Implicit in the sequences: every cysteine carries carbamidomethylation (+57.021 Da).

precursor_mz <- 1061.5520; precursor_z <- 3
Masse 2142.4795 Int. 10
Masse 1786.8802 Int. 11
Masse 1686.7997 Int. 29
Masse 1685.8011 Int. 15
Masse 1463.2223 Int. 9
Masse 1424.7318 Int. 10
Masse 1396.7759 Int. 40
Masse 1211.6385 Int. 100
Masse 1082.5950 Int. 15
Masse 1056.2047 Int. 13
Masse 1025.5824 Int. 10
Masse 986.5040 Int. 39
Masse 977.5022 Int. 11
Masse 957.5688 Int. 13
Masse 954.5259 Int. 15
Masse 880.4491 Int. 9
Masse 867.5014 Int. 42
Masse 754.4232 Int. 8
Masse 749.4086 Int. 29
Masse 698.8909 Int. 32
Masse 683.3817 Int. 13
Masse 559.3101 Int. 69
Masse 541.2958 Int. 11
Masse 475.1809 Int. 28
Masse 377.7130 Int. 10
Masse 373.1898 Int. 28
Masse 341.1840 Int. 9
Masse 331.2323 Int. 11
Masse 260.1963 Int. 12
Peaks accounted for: y2 +IK at 260.20, y3 +A at 331.23, y9 at 957.57, y13 at 1396.78, y13++ at 698.89, y14++ +T at 749.41, y16++ +FD at 880.45, y18++ +PD at 986.50, b7 at 683.38, b8 +A at 754.42, b8++ at 377.71, b9 +L at 867.50, b10 +S at 954.53, b11 +A at 1025.58, b12 +G at 1082.60, b13 +E at 1211.64, b17 at 1685.80, b18 +T at 1786.88, y18-H2O++ at 977.50, internal PDFD at 475.18, b17 iso1 at 1686.80
Candidates: {"AAGRDVIALSAGEPDFDTPDNIKNAAIEAIK": "90%"}
Monoisotopic mass: 3181.6255 Da
Precursor error: +2.7 ppm
Bond coverage: 13 of 30
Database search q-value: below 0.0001
Organism: Caulobacter vibrioides
Precursor neutral mass: 3181.634 Da
Order not shown by the fragments: A1-I7, P14-D15, F16-D17, P19-I22, K23-E28, I30-K31

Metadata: Organism of origin: Caulobacter vibrioides. The sample: strain: NA1000 derivative; material: cells; extract: anti-FLAG co-immunoprecipitation after formaldehyde crosslinking. Enzyme used for proteolysis: trypsin. Recorded with HCD fragmentation (instrument: Q Exactive Plus).